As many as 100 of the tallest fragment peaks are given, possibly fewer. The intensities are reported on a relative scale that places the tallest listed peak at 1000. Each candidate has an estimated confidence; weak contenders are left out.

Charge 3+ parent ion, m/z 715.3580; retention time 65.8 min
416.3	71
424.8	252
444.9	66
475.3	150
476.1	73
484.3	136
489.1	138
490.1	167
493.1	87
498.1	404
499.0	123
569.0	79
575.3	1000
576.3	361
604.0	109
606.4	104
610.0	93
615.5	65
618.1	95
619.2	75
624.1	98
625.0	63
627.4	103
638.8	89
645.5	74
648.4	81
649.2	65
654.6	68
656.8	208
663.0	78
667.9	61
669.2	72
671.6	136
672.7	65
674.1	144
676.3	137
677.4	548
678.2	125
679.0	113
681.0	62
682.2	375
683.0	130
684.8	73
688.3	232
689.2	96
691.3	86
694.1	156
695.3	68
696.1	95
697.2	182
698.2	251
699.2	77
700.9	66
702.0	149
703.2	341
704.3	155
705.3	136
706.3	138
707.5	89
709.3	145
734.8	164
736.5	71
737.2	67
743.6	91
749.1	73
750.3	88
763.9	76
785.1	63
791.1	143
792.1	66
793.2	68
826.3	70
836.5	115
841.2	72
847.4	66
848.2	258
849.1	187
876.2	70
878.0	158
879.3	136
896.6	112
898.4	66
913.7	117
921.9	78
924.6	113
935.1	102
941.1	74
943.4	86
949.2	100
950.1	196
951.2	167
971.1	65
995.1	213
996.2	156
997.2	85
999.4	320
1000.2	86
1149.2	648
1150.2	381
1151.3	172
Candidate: HGAINLGQGFPNFDGPEFVK [0.99]
Calculated monoisotopic mass: 2143.0487 Da | Intensity explained: 31% | Bonds covered: 7 of 19 | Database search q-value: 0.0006 | Precursor neutral mass: 2143.052 Da
Labelled peaks:
* 493.1 = b5
* 498.1 = b10(2+)
* 575.3 = y10(2+)
* 663.0 = b7
* 676.3 = y6
* 677.4 = y12(2+) or b13(2+)
* 709.3 = parent-H2O(3+)
* 734.8 = b14(2+)
* 791.1 = y7 or b8
* 826.3 = y15(2+)
* 848.2 = b9
* 876.2 = b17(2+)
* 999.4 = b19(2+)
* 1149.2 = y10
* 1150.2 = y10 M+1

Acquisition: The proteins had been digested by trypsin. The experiment used CID for fragmentation. Fragment masses are of low resolution, good to about 0.5 m/z.